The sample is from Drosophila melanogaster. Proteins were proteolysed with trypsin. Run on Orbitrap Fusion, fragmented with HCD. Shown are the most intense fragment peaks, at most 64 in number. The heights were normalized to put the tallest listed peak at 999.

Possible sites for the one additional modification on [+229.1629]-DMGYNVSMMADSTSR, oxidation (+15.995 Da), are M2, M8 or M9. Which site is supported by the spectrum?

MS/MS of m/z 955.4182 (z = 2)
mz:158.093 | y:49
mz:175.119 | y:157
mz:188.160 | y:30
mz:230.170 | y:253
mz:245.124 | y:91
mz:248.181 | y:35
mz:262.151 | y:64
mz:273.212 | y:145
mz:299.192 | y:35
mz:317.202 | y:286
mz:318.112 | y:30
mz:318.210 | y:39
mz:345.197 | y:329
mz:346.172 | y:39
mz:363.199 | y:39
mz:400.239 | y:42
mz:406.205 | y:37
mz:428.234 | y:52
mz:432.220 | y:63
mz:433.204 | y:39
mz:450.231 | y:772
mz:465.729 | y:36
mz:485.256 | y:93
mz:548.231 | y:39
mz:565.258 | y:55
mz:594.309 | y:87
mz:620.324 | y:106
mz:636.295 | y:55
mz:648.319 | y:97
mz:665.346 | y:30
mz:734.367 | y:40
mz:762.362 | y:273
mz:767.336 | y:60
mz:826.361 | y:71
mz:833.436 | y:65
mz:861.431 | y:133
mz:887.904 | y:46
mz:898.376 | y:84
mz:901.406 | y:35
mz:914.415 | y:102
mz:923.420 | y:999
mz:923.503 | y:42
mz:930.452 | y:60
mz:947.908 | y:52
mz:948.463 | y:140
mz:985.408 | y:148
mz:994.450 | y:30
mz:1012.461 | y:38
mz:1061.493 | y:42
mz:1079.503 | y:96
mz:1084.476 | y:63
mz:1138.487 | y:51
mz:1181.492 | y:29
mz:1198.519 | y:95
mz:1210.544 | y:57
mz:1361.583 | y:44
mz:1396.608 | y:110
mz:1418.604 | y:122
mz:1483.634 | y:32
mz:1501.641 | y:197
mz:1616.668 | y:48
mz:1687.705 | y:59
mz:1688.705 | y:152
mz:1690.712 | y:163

A modification at M2 accounts for y9 at 985.408, y11 at 1198.519 and y13 at 1418.604, whereas one at M8 does not. Take y9 at 985.408, y11 at 1198.519 and y13 at 1418.604: this evidence fits M2 and not M9. Modified at M2: [+229.1629]-DM[+15.9949]GYNVSMMADSTSR.

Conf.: 99%
Assigned peaks: y1-NH3 158.093; y1 175.119; intact tag 230.170; y2-NH3 245.124; y2 262.151; a1 317.202; int(MAD) 318.112; b1 345.197; y3-NH3 346.172; y3 363.199; b2-CH4SO 428.234; y4-H2O 432.220; y4-NH3 433.204; y4 450.231; b3-CH4SO 485.256; y5-NH3 548.231; y5 565.258; y6 636.295; b4-CH4SO 648.319; b5-CH4SO 762.362; y7 767.336; b5 826.361; b6-CH4SO 861.431; y8 898.376; p-CH4SO++ 923.420; b7-CH4SO 948.463; y9 985.408; b7-H2O 994.450; b7 1012.461; b8-CH4SO 1079.503; y10 1084.476; y11-NH3 1181.492; y11 1198.519; b9-CH4SO 1210.544; y12 1361.583; b11-CH4SO 1396.608; y13 1418.604; b12-CH4SO 1483.634; y14-CH4SO 1501.641